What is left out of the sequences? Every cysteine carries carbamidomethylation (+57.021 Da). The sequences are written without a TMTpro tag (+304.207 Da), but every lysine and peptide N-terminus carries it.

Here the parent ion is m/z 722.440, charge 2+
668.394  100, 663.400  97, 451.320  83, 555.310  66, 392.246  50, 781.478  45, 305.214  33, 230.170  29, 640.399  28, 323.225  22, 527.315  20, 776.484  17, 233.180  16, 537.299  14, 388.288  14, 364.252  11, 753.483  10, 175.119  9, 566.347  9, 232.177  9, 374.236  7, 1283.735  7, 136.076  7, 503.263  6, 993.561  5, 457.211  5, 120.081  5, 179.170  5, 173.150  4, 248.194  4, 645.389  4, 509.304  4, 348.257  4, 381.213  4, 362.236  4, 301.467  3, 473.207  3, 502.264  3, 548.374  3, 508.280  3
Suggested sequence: SYLLPDK
Probability correct: 99%
Modified residues: only the fixed ones; Monoisotopic mass: 1442.8630 Da; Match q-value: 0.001; Observed mass: 1442.865 Da; Residues the ladder does not order: none
Peaks accounted for: 136.076 is immonium Y | 305.214 is tag ion | 364.252 is a1+ | 392.246 is b1+ | 451.320 is y1+ | 527.315 is a2+ | 537.299 is b2-H2O+ | 555.310 is b2+ | 566.347 is y2+ | 640.399 is a3+ | 645.389 is y3-H2O+ | 663.400 is y3+ | 668.394 is b3+ | 753.483 is a4+ | 776.484 is y4+ | 781.478 is b4+ | 993.561 is b6+

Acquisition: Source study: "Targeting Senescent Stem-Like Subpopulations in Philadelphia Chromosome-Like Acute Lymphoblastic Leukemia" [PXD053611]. Sample: Mus musculus. The sample: run type: fraction series; material: leukemia cells from xenograft; health: CRLF2-rearranged Ph-like B-cell acute lymphoblastic leukemia; treatment: ruxolitinib in vivo; extract: TiO2 phosphopeptide enrichment; mixed channels: ruxolitinib 0, 3, 7, 28, 56 days in two xenograft models; fraction: 19. The proteins had been digested by trypsin. Note that the data were acquired on Q Exactive HF with HCD fragmentation.